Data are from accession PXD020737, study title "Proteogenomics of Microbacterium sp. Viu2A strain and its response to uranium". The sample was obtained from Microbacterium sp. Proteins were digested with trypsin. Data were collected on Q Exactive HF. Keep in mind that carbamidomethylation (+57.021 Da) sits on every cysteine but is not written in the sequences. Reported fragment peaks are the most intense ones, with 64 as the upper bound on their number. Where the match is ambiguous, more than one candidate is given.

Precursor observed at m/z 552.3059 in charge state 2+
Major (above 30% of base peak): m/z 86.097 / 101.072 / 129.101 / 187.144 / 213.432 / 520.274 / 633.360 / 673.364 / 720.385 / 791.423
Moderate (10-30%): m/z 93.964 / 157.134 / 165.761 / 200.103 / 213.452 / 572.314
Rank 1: LAQASLSGGATK, probability 0.90
Modifications: none
Chemical formula: C46H82N14O17
Matched intensity: 70%
Neutral mass: 1102.597 Da
Order not shown by the fragments: L1-Q3, S7-K12
Fragment matches: y6+ = 520.274 | y7+ = 633.360 | y8+ = 720.385 | y9+ = 791.423 | y1-H2O+ = 129.101 | a2+ = 157.134 | internal AQ = 200.103 | imm L/I = 86.097 | imm Q = 101.072